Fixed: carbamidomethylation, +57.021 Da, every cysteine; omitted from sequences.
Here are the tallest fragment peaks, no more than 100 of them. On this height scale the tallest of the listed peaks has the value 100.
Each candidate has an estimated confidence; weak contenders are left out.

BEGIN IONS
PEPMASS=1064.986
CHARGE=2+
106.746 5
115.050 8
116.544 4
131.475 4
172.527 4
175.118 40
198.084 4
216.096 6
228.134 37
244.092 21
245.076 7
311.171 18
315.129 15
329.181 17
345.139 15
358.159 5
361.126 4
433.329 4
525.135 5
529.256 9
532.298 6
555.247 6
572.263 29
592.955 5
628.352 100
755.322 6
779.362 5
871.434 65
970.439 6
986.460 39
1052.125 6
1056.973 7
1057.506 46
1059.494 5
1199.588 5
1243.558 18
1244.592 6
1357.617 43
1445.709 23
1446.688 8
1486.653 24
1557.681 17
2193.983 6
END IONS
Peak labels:
y1: 175.12
y5: 628.35
y7: 871.43
y8: 986.46
y9: 1057.51
y9 2+: 529.26
y10: 1243.56
y11: 1357.62
y12: 1486.65
y13: 1557.68
y13 2+: 779.36
b1: 115.05
b2: 228.13
b3: 329.18
b5: 572.26
b3-H2O: 311.17
b5-NH3: 555.25
b7-NH3: 755.32
int. TN: 216.10
int. NE: 244.09
int. NEA: 315.13
int. TNE: 345.14
Ranking:
- [Carbamyl]-ALTNEAENWADNEPNNKR (confidence 0.75)
Measured neutral mass: 2127.957 Da

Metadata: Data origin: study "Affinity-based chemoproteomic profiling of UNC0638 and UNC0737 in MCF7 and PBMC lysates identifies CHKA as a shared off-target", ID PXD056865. Organism: Homo sapiens. The digestion used trypsin. Acquisition was done on Q Exactive. Note that fragments of known charge are reported as if singly charged.